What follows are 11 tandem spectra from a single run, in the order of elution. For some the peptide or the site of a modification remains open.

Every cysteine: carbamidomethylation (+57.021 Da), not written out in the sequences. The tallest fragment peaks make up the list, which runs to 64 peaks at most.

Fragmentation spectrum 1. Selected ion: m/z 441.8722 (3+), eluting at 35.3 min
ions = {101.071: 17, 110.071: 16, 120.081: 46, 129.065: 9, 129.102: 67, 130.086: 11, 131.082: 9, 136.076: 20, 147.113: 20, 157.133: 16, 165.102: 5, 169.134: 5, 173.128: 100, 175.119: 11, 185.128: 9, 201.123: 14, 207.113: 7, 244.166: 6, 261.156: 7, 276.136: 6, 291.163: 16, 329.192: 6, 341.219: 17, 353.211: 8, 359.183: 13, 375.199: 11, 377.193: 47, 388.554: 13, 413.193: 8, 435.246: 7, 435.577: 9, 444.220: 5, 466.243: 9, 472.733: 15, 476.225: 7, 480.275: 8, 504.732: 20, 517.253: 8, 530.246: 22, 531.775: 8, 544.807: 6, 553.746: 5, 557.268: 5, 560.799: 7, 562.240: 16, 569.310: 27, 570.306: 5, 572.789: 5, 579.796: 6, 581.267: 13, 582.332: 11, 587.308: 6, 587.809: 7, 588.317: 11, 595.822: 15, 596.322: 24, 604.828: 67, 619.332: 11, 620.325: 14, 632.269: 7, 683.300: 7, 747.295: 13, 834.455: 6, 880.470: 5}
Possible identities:
1. VM(ox)RNPEDYGAR (probable)
Modified residues: oxidation on M2
Calculated monoisotopic mass: 1322.6037 Da
Precursor neutral mass: 1322.595 Da
Order not shown by the fragments: V1-N4, P5-E6, Y8-A10
Fragment matches: 530.246 y9-H2O^2; 136.076 Imm-Y; 581.267 y5; 175.119 y1; 466.243 y4; 517.253 b4

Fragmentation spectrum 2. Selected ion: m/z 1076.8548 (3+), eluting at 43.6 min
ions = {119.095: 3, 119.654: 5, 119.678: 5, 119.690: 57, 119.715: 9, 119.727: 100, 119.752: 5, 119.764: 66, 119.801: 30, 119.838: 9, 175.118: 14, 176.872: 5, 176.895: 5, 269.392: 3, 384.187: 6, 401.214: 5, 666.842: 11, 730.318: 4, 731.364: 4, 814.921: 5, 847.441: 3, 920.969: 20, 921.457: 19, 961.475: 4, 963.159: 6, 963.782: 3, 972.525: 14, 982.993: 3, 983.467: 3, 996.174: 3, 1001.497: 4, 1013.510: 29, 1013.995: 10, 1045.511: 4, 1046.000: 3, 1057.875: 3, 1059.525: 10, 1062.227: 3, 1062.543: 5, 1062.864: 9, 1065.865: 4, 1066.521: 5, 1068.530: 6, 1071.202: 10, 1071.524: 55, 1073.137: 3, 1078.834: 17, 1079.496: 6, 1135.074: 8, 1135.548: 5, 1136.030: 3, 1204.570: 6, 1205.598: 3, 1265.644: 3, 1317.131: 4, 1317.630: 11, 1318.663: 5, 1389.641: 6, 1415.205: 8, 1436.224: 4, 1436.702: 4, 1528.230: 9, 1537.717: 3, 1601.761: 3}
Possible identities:
1. NNNPRPVQQQRPAQPNANNENYSPVPER (probable)
Modified residues: none
Calculated monoisotopic mass: 3227.5569 Da
Precursor neutral mass: 3227.543 Da
Order not shown by the fragments: N1-R5, P6-R11, P12-Q14, P15-N16, A17-N18, N19-E20, Y22-V25, P26-E27
Fragment matches: 175.118 y1; 1317.630 y23^2 M+1; 666.842 b11^2; 1071.202 prec-NH3^3; 1389.641 y12; 384.187 y3-NH3; 1204.570 y10; 814.921 b14^2; 401.214 y3; 1317.131 y23^2; 961.475 y8; 847.441 y7

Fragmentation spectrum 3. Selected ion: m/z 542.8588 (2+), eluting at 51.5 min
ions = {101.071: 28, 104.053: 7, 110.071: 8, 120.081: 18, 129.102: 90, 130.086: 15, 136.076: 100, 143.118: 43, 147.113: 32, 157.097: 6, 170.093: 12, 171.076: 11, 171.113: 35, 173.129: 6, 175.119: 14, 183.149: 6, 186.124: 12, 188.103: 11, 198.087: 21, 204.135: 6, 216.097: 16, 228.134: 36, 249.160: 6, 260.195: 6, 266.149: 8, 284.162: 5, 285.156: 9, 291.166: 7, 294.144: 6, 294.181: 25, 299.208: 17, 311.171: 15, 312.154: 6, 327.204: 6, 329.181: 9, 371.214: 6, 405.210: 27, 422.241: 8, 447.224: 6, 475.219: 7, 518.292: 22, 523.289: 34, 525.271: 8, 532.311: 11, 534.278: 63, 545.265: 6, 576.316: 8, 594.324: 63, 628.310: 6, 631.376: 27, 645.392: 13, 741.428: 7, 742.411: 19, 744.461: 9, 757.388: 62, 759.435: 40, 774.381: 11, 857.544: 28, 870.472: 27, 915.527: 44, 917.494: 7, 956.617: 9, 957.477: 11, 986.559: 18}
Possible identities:
1. KVLVLGSGALK (likely)
2. KVIVLGSGALK (unlikely)
These differ only by I and L, which have the same mass.
Precursor neutral mass: 1083.703 Da
Fragment matches (best match): 129.102 y1-H2O; 147.113 y1; 857.544 y9; 130.086 y1-NH3; 645.392 y7; 532.311 y6; 956.617 y10; 744.461 y8; 260.195 y2
Probably mixed in: VAGVQIINSGK [z=2] - 171.113 b2; 204.135 y2; 228.134 b3; 291.166 y3; 327.204 b4; 405.210 y4; 518.292 y5; 631.376 y6; 759.435 y7; 915.527 y9; 986.559 y10

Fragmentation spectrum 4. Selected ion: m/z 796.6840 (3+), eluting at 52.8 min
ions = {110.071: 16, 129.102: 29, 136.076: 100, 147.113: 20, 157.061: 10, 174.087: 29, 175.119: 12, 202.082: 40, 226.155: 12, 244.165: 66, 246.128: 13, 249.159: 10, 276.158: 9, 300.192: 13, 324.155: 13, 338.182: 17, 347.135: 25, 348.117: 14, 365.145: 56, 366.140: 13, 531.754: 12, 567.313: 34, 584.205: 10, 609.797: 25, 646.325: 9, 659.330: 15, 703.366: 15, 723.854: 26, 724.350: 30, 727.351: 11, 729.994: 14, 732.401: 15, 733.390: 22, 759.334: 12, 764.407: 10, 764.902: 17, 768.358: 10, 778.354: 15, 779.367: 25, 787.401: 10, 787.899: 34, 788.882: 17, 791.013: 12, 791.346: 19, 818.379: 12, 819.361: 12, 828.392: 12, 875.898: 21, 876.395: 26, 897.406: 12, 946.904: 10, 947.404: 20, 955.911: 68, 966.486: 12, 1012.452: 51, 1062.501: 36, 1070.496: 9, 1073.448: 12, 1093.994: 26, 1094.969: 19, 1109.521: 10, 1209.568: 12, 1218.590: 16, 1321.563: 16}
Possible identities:
1. NSYLCDTSHTFPHTCPPEPK (confident)
Modified residues: only the fixed ones
Calculated monoisotopic mass: 2387.0311 Da
Precursor neutral mass: 2387.030 Da
Order not shown by the fragments: N1-S2, T7-T10, P12-H13, P16-E18
Fragment matches: 136.076 Imm-Y; 955.911 y16^2; 244.165 y2; 365.145 b3; 1012.452 y17^2; 202.082 b2; 1062.501 y9; 567.313 y5; 174.087 a2; 129.102 y1-H2O; 1093.994 y18^2; 876.395 y15^2 M+1; 347.135 b3-H2O; 875.898 y15^2; 147.113 y1; 947.404 y16-NH3^2; 791.346 prec-NH3^3 M+1; 110.071 Imm-H; 348.117 b3-NH3; 324.155 internal PPE; 531.754 y9^2; 828.392 y7; 791.013 prec-NH3^3; 1209.568 y10; 818.379 y14^2; 226.155 y2-H2O; 727.351 y6; 946.904 y16-H2O^2

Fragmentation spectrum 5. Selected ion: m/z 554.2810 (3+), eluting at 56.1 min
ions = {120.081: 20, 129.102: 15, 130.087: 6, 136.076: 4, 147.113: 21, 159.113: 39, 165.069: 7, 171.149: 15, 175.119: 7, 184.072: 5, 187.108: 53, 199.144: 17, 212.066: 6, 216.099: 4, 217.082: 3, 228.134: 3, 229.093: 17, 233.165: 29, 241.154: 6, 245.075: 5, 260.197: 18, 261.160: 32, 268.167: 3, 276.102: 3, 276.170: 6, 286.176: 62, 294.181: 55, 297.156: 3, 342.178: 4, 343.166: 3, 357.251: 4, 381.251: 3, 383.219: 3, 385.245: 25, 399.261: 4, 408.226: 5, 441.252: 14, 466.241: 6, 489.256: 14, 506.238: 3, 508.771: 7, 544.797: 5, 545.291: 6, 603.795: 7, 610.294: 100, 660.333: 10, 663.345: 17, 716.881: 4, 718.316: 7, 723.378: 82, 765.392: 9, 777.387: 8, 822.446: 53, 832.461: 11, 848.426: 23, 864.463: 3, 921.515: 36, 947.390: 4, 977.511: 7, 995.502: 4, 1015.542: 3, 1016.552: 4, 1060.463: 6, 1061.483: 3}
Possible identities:
1. NNILNDPDYRADIK (probable)
Modified residues: none
Calculated monoisotopic mass: 1659.8216 Da
Precursor neutral mass: 1659.821 Da
Order not shown by the fragments: N5-D6, P7-D8, Y9-D12
Fragment matches: 147.113 y1; 260.197 y2; 229.093 b2; 129.102 y1-H2O; 489.256 y8^2; 660.333 y11^2; 765.392 y13-NH3^2; 603.795 y10^2; 977.511 y8; 212.066 b2-NH3; 130.087 y1-NH3; 342.178 b3; 136.076 Imm-Y; 716.881 y12^2; 383.219 y6^2
Probably mixed in: SVVVLGSGAYR [z=2] - 175.119 y1; 187.108 b2; 286.176 b3; 385.245 b4; 466.241 y4; 610.294 y6; 723.378 y7; 822.446 y8; 921.515 y9

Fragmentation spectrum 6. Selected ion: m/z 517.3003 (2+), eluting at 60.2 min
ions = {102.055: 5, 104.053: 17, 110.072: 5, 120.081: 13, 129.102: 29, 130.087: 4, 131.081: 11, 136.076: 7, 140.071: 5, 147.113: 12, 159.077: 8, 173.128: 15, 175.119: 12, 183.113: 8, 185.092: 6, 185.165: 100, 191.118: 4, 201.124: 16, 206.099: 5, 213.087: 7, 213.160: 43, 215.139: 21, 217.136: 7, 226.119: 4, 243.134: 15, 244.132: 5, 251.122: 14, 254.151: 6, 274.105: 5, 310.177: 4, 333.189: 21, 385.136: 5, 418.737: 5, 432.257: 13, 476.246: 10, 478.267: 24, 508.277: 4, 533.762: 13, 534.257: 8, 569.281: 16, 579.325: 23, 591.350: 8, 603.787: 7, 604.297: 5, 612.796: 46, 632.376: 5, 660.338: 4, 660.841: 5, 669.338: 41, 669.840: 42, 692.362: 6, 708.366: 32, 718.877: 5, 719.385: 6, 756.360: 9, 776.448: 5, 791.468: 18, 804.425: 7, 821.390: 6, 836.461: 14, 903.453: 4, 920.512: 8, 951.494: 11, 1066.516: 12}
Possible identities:
1. IETVLPAYK (probable)
Modified residues: none
Calculated monoisotopic mass: 1032.5855 Da
Precursor neutral mass: 1032.586 Da
Order not shown by the fragments: T3-V4, P6-A7
Fragment matches: 129.102 y1-H2O; 478.267 y4; 215.139 a2; 791.468 y7; 243.134 b2; 147.113 y1; 591.350 y5; 920.512 y8; 136.076 Imm-Y; 102.055 Imm-E; 310.177 y2; 130.087 y1-NH3
Probably mixed in: LVLSADDKEFVGTR [z=3] - 175.119 y1; 213.160 b2; 333.189 y3; 432.257 y4; 579.325 y5; 708.366 y6; 836.461 y7; 951.494 y8; 1066.516 y9

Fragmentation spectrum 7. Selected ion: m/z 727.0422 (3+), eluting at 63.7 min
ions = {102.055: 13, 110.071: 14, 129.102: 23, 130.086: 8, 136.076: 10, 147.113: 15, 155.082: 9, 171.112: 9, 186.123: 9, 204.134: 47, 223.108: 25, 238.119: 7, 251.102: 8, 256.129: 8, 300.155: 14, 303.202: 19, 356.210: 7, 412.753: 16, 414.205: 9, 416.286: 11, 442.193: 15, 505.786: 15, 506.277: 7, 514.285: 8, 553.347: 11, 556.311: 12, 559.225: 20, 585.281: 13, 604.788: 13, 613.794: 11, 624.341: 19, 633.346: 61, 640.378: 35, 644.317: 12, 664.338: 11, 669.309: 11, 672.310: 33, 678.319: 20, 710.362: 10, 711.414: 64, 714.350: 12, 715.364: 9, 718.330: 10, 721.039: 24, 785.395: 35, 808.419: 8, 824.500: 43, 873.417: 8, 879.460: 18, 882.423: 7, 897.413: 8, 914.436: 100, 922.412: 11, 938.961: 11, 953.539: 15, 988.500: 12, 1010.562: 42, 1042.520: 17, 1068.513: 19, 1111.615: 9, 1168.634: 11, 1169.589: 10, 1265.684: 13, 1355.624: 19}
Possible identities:
1. SYGNHIIEPGTGELASHLVGK (confident)
Modified residues: none
Calculated monoisotopic mass: 2178.1069 Da
Precursor neutral mass: 2178.105 Da
Order not shown by the fragments: S1-Y2, G3-H5
Fragment matches: 914.436 b8; 711.414 y7; 633.346 y13^2; 204.134 y2; 824.500 y8; 1010.562 y10; 785.395 b7; 640.378 y6; 672.310 b6; 223.108 a2; 721.039 prec-H2O^3; 129.102 y1-H2O; 559.225 b5; 678.319 b13^2; 303.202 y3; 624.341 y13-H2O^2; 1355.624 b13; 1068.513 b10; 412.753 y8^2; 147.113 y1; 953.539 y9; 442.193 internal PGTGE; 505.786 y10^2; 110.071 Imm-H; 1265.684 y13; 585.281 b11^2; 604.788 b12-H2O^2; 102.055 Imm-E; 988.500 b19^2; 644.317 a6; 556.311 y11^2; 613.794 b12^2; 553.347 y5; 416.286 y4; 669.309 b13-H2O^2; 1168.634 y12; 938.961 b18^2; 136.076 Imm-Y; 1111.615 y11; 155.082 internal PG; 186.123 y2-H2O; 873.417 b17-H2O^2; 251.102 b2; 256.129 internal PGT; 897.413 b8-NH3; 130.086 y1-NH3; 356.210 y7^2; 238.119 internal PGT-H2O; 882.423 b17^2
Probably mixed in: VAELYAAFEKDAK [z=2] - 171.112 b2; 300.155 b3; 808.419 y7; 879.460 y8; 1042.520 y9

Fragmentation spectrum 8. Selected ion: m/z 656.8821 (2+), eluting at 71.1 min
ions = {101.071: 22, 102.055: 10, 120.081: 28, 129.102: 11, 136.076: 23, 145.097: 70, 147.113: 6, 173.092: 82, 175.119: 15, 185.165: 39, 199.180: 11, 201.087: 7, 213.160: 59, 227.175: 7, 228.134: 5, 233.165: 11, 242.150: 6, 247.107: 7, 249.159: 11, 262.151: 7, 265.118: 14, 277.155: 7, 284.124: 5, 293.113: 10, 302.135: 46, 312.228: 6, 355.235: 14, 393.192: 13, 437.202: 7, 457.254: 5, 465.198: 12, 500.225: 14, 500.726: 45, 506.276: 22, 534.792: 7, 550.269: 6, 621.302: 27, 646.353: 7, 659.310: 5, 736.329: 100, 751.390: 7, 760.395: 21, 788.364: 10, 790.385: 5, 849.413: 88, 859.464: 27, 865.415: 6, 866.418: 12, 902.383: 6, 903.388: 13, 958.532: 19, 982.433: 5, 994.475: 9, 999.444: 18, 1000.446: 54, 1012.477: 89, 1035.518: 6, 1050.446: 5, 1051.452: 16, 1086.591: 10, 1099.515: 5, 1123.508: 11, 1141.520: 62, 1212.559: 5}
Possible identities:
1. LLQVVNGDSLVR (probable)
Modified residues: none
Calculated monoisotopic mass: 1311.7510 Da
Precursor neutral mass: 1311.750 Da
Order not shown by the fragments: G7-V11
Fragment matches: 859.464 y8; 101.071 Imm-Q; 760.395 y7; 958.532 y9; 175.119 y1; 355.235 b3; 199.180 a2; 1086.591 y10; 227.175 b2; 646.353 y6; 534.792 y10-H2O^2
Probably mixed in: TAEYIDDIMSR [z=2] - 173.092 b2; 262.151 y2; 302.135 b3; 393.192 y3; 465.198 b4; 506.276 y4; 621.302 y5; 736.329 y6; 849.413 y7; 1012.477 y8; 1141.520 y9; 1212.559 y10

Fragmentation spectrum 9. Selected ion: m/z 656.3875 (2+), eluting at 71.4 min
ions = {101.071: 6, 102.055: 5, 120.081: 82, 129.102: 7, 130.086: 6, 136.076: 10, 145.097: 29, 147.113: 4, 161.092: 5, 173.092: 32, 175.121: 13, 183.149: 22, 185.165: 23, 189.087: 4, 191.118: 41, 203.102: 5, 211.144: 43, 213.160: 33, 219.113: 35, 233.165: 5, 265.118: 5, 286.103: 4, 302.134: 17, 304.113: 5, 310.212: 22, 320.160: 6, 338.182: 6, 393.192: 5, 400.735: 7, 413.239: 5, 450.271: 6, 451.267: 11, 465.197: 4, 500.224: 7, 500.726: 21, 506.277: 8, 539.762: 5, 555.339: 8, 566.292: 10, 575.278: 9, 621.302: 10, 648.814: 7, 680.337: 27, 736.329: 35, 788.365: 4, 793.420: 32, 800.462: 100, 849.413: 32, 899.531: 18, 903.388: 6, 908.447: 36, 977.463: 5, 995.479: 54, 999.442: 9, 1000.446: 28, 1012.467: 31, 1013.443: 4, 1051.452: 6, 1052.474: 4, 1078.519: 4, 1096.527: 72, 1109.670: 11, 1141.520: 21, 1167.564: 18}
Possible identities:
1. TTPIVPAGSLSIR (probable)
Modified residues: none
Calculated monoisotopic mass: 1310.7558 Da
Precursor neutral mass: 1310.760 Da
Order not shown by the fragments: P3-I4, P6-I12
Fragment matches: 800.462 y8; 899.531 y9; 175.121 y1; 1109.670 y11; 555.339 y11^2; 400.735 y8^2; 450.271 y9^2; 203.102 b2; 413.239 b4
Probably mixed in: TAEYIDDIMSR [z=2] - 173.092 b2; 302.134 b3; 393.192 y3; 465.197 b4; 506.277 y4; 621.302 y5; 736.329 y6; 849.413 y7; 1141.520 y9

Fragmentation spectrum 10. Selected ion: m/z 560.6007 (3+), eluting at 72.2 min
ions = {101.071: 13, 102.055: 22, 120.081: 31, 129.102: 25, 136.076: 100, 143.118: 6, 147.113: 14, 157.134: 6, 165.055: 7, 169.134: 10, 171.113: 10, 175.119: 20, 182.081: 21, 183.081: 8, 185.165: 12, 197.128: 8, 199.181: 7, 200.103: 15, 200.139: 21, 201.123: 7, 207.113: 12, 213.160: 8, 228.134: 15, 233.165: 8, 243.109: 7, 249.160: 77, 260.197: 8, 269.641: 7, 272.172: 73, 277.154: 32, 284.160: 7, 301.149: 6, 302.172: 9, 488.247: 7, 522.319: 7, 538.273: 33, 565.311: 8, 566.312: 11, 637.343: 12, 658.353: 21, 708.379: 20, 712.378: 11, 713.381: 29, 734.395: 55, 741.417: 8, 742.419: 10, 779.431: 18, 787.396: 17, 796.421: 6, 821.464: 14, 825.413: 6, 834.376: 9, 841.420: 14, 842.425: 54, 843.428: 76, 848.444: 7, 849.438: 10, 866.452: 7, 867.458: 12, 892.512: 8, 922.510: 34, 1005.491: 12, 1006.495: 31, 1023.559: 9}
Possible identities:
1. NQSFTSEVEGLTDPR (probable)
Modified residues: none
Calculated monoisotopic mass: 1678.7798 Da
Precursor neutral mass: 1678.780 Da
Order not shown by the fragments: N1-Q2, S3-V8, G10-L11, T12-D13
Fragment matches: 272.172 y2; 120.081 Imm-F; 102.055 Imm-E; 658.353 y6; 175.119 y1; 787.396 y7; 101.071 Imm-Q; 243.109 b2; 488.247 y4

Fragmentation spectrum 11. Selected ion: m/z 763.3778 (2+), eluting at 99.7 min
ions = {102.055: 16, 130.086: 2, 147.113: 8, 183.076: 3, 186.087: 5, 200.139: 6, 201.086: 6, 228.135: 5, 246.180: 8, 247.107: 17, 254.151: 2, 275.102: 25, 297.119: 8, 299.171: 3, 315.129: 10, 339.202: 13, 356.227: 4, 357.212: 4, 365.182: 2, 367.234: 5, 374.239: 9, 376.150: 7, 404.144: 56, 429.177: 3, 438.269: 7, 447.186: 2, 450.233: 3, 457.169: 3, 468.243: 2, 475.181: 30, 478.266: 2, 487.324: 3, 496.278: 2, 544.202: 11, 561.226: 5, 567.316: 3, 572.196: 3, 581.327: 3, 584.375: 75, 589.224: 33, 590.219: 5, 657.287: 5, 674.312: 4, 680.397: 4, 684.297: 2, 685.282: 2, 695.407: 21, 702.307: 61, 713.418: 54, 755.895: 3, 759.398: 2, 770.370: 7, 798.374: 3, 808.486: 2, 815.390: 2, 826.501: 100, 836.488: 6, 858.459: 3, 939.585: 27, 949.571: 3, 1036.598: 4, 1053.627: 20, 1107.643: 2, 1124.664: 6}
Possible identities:
1. (pyro)-QAGADEIVNDIELR (possible)
Precursor neutral mass: 1524.741 Da
Fragment matches: 102.055 Imm-E; 858.459 y7; 183.076 b2; 759.398 y6

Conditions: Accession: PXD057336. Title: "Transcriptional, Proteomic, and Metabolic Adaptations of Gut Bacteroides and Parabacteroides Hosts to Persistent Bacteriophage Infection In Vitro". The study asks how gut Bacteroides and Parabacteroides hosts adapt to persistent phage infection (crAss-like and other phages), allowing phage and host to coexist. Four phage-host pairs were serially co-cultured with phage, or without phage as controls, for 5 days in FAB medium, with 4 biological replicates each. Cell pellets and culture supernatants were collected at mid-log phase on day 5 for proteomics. Peptides were produced with trypsin as the protease. MS instrument: Orbitrap Exploris 480 | fragmentation: HCD.